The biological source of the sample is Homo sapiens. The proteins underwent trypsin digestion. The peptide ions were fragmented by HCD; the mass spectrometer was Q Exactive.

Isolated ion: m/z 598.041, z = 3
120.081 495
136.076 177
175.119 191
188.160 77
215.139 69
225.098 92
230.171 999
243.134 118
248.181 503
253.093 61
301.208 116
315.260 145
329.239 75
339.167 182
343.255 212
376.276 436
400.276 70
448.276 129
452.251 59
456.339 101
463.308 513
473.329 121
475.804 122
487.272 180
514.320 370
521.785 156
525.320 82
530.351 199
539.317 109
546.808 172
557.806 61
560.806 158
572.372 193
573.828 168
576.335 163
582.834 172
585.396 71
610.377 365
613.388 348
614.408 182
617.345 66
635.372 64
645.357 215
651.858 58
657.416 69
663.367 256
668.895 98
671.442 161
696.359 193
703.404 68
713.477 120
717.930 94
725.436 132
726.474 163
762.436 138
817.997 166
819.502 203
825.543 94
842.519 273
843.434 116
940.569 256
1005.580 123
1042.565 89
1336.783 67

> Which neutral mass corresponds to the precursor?
1791.101 Da [(m/z − 1.00728) × 3].

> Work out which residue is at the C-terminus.
Lysine, symbol K.

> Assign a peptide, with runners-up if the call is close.
1. [TMT6plex]-LLTGVEYVVGRK[TMT6plex] (prob. 99%)

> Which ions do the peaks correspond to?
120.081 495 none
136.076 177 imm Y
175.119 191 none
188.160 77 none
215.139 69 none
225.098 92 none
230.171 999 cleaved tag
243.134 118 none
248.181 503 none
253.093 61 none
301.208 116 none
315.260 145 a1
329.239 75 none
339.167 182 none
343.255 212 b1
376.276 436 y1
400.276 70 none
448.276 129 none
452.251 59 none
456.339 101 b2
463.308 513 none
473.329 121 none
475.804 122 y6++
487.272 180 none
514.320 370 none
521.785 156 none
525.320 82 none
530.351 199 none
539.317 109 none
546.808 172 none
557.806 61 none
560.806 158 none
572.372 193 y3-NH3
573.828 168 none
576.335 163 none
582.834 172 none
585.396 71 none
610.377 365 none
613.388 348 none
614.408 182 b4
617.345 66 none
635.372 64 none
645.357 215 none
651.858 58 none
657.416 69 none
663.367 256 none
668.895 98 y10++
671.442 161 y4-NH3
696.359 193 none
703.404 68 none
713.477 120 b5
717.930 94 none
725.436 132 y11++
726.474 163 none
762.436 138 none
817.997 166 none
819.502 203 none
825.543 94 none
842.519 273 b6
843.434 116 none
940.569 256 none
1005.580 123 b7
1042.565 89 none
1336.783 67 y10